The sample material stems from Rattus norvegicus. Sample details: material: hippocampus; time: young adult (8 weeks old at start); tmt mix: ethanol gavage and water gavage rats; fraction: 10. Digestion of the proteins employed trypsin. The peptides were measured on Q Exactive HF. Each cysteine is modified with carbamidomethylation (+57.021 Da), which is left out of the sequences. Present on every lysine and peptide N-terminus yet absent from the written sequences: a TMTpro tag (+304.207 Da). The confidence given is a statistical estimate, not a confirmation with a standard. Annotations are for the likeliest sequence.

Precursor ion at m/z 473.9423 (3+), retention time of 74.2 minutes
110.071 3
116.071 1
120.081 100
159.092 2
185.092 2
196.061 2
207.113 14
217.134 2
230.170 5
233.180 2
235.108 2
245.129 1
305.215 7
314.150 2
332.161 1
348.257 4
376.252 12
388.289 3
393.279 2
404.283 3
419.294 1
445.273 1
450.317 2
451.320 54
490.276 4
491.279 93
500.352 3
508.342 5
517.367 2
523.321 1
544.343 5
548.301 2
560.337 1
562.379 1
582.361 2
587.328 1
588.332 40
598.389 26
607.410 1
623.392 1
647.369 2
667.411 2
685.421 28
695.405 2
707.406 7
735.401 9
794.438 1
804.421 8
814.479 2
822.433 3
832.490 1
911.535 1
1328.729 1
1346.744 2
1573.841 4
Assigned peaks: 451.320 = y1 +K, 598.389 = y2 +F, 685.421 = y3 +S, 832.490 = y4 +F, 376.252 = b1 +A, 491.279 = b2 +D, 588.332 = b3 +P, 735.401 = b4 +F, 822.433 = b5 +S, 667.411 = y3-H2O, 814.479 = y4-H2O, 911.535 = y5-H2O, 804.421 = b5-H2O, 348.257 = a1, 560.337 = a3, 707.406 = a4, 794.438 = a5, 207.113 = int(FS-CO), 217.134 = int(PF-CO), 235.108 = int(FS), 245.129 = int(PF), 314.150 = int(PFS-H2O), 332.161 = int(PFS), 120.081 = immonium F, 305.215 = cleaved tag
Proposed peptides: {"ADPFSFK": "firm"}
Modifications: only the fixed ones; Molecular formula: C55[13C]14H104N10[15N]4O17; Calculated mass: 1418.8055 Da; Matched intensity: 86%; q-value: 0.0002; Precursor neutral mass: 1418.805 Da